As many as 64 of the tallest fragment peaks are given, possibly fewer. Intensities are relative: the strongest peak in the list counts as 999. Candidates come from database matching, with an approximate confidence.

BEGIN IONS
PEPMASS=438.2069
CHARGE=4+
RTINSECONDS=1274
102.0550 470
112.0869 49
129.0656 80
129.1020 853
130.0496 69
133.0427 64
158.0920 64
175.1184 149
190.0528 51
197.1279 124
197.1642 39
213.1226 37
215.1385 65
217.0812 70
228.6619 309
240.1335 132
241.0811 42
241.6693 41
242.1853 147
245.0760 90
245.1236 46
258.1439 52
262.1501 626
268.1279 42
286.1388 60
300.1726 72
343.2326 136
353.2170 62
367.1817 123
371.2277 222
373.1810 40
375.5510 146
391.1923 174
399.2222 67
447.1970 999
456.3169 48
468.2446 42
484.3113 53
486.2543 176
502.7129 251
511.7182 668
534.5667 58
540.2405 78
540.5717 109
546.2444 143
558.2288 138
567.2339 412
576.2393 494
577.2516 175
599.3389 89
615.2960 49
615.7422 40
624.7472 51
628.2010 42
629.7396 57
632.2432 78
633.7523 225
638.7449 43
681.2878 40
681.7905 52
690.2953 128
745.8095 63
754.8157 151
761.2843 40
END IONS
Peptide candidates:
1) LKEIDEEC(cam)RGEESR, probability 99%
Monoisotopic mass: 1748.7999 Da; Precursor error: -0.8 ppm; Protein match: Actin filament-associated protein 1-like 2 (AFAP1L2, Q8N4X5); Species: Homo sapiens; Precursor neutral mass: 1748.798 Da; Residues the ladder does not order: G10-E11
Annotation: 102.0550 E immonium; 112.0869 R-NH3 immonium; 133.0427 C(cam) immonium; 158.0920 y1-NH3; 175.1184 y1; 217.0812 int ES; 240.1335 int KE-H2O; 242.1853 b2; 245.0760 int DE; 245.1236 y6^3+; 258.1439 int KE; 262.1501 y2; 300.1726 b5^2+; 343.2326 a3; 353.2170 b3-H2O; 367.1817 y6^2+; 371.2277 b3; 373.1810 y3-H2O; 391.1923 y3; 447.1970 y7^2+; 456.3169 a4; 484.3113 b4; 486.2543 int KEID; 502.7129 y8-H2O^2+; 511.7182 y8^2+; 546.2444 y13^3+; 567.2339 y9-H2O^2+; 576.2393 y9^2+; 577.2516 y5; 599.3389 b5; 624.7472 y10-H2O^2+; 633.7523 y10^2+; 681.2878 y11-H2O^2+; 681.7905 y11-H2O^2+ iso1; 690.2953 y11^2+; 745.8095 y12-H2O^2+; 754.8157 y12^2+

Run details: Species: Homo sapiens. Experimental condition: method: strong cation exchange fractionation; extract: strong cation exchange peptide fraction; fraction: SCX fraction 5. Peptides were produced with trypsin as the protease. MS2 fragmentation method: HCD.